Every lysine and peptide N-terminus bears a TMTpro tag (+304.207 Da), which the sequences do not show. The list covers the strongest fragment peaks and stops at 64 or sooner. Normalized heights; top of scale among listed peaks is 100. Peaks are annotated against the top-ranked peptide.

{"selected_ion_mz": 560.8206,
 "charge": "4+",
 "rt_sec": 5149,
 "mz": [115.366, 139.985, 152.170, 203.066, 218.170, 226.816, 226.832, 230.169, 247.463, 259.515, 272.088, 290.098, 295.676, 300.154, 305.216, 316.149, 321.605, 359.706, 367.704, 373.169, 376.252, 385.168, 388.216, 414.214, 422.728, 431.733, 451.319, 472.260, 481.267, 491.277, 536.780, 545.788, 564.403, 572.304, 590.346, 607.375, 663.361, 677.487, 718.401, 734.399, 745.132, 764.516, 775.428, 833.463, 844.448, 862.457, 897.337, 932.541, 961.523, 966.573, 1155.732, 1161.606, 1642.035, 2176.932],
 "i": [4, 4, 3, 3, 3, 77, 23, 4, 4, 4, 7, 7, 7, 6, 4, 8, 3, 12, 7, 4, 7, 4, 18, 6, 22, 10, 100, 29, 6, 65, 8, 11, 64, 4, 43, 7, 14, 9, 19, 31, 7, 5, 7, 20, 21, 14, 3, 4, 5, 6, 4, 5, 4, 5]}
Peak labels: 451.319 y(1)+, 564.403 y(2)+, 677.487 y(3)+, 764.516 y(4)+, 966.573 y(6)+, 376.252 b(1)+, 491.277 b(2)+, 590.346 b(3)+, 718.401 b(4)+, 775.428 b(5)+, 862.457 b(6)+, 961.523 b(7)+, 1161.606 b(9)+, 844.448 b(6)-H2O+, 203.066 SD internal, 272.088 SDS-H2O internal, 290.098 SDS internal, 300.154 VEA internal, 316.149 SVE internal, 373.169 GSVE internal, 305.216 whole tag
Rank 1: ADVQGSVEAISDSLLK, probability 0.99
PTMs: only the fixed ones
Monoisotopic mass: 2239.2557 Da
Share of listed intensity explained: 52%
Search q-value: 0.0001
Precursor neutral mass: 2239.253 Da

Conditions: The proteins underwent trypsin digestion. The instrument was Orbitrap Fusion Lumos.